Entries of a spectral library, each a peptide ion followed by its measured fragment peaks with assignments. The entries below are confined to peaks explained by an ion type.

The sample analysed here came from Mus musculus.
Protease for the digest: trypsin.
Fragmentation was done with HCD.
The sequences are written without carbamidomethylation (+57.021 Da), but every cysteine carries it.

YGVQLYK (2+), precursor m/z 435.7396
72.081 40 imm V
84.045 15 imm Q-NH3
84.081 26 imm K-NH3
86.097 97 imm L/I
101.071 9 imm Q
129.102 40 y1-H2O
130.086 20 y1-NH3
136.076 100 imm Y
147.113 35 y1
221.091 9 b2
285.154 10 internal GVQ
310.177 9 y2
707.411 12 y6
Posterior probability: 95%

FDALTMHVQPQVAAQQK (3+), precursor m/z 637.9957
147.113 22 y1
185.128 25 internal AL
226.119 43 internal QP
235.107 82 a2
258.144 17 y2-NH3
263.102 100 b2
334.139 45 b3
370.154 19 internal TMH
435.247 19 y8++
474.267 23 y4
545.305 58 y5
617.339 24 y11++
644.372 39 y6
733.382 23 y13++
781.406 22 y14-NH3++
825.445 36 y15++
869.483 79 y8
882.953 20 y16++
980.510 36 y9-NH3
997.539 20 y9
1043.500 20 b9
1096.608 23 y10
Posterior probability: 99%